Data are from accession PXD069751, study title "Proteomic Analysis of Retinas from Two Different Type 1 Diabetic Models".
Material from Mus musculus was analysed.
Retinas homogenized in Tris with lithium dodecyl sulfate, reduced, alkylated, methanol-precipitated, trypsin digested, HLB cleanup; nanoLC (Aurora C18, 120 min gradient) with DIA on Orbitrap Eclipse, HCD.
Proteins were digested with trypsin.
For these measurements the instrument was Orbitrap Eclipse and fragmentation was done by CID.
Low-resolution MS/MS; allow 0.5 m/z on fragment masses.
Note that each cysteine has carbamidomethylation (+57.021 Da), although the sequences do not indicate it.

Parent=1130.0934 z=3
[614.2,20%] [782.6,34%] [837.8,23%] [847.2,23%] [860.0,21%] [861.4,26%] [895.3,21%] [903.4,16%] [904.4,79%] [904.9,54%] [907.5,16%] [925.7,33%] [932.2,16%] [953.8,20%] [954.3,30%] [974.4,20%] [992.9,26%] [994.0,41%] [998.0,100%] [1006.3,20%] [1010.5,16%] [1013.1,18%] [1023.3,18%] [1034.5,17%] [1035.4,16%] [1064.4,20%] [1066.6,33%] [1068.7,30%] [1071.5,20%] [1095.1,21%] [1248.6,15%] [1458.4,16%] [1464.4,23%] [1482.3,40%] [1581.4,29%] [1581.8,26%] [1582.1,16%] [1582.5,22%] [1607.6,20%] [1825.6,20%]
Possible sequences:
1. DEIQDEEDDDDYVDEGEEEEEEEEEGLR (confidence 0.90)
Modified residues: none
Monoisotopic mass: 3387.2554 Da
Error: +0.9 ppm
Explained intensity: 41%
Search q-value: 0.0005
Taxon: Mus musculus
Stretches of unproven order: D1-D8, D9-Y12, G16-E17, E25-L27
Annotation: 904.4 is y(15)++; 1482.3 is b(12); 782.6 is y(13)++; 954.3 is y(16)++; 1581.4 is b(13); 861.4 is y(7); 837.8 is y(14)-H2O++; 1464.4 is b(12)-H2O; 847.2 is y(14)++; 895.3 is y(15)-H2O++; 1006.3 is b(17)++; 1825.6 is b(15); 1607.6 is b(27)++; 974.4 is b(8); 1458.4 is b(24)++; 1248.6 is y(10)